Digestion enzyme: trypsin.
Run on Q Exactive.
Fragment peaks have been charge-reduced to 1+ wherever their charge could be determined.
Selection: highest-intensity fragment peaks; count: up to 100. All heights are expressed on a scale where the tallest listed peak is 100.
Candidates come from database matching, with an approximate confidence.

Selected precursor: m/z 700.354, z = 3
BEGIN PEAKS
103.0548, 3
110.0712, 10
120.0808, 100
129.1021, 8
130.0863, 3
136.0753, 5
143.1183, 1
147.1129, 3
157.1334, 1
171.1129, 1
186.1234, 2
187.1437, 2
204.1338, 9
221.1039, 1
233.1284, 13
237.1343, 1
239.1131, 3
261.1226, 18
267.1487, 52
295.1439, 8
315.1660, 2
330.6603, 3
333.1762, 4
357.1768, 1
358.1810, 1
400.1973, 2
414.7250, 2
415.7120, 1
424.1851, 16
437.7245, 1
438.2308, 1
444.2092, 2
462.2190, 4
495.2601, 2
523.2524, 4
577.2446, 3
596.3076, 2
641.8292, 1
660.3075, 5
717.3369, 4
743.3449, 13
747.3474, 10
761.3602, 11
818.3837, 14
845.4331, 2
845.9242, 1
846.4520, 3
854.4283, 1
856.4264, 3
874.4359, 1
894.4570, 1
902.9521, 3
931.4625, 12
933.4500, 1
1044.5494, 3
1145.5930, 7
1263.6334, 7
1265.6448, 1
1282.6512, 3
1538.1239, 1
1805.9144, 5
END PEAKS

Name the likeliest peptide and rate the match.
FFPYYVHTIIAGLDEEGK
ID confidence: confident, 99%

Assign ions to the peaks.
ion	m/z
immonium H	110.0712
immonium F	120.0808
y1-H2O+	129.1021
y1-NH3+	130.0863
immonium Y	136.0753
internal GL-CO	143.1183
y1+	147.1129
internal GL	171.1129
y2-H2O+	186.1234
y2+	204.1338
internal HT-H2O	221.1039
internal PY-CO	233.1284
internal VH	237.1343
internal HT	239.1131
internal PY	261.1226
a2+	267.1487
b2+	295.1439
y3-H2O+	315.1660
y3+	333.1762
internal AGLD	357.1768
internal YVH	400.1973
internal PYY	424.1851
y4-H2O+	444.2092
y4+	462.2190
internal PYYV	523.2524
y5+	577.2446
y12++	641.8292
internal PYYVH	660.3075
y7+	747.3474
internal PYYVHT	761.3602
y8+	818.3837
y15-H2O++	845.4331
y15-NH3++	845.9242
y15++	854.4283
y16-NH3++	894.4570
y16++	902.9521
y9+	931.4625
y10+	1044.5494
y11+	1145.5930
b10-H2O+	1263.6334
y12-NH3+	1265.6448
y12+	1282.6512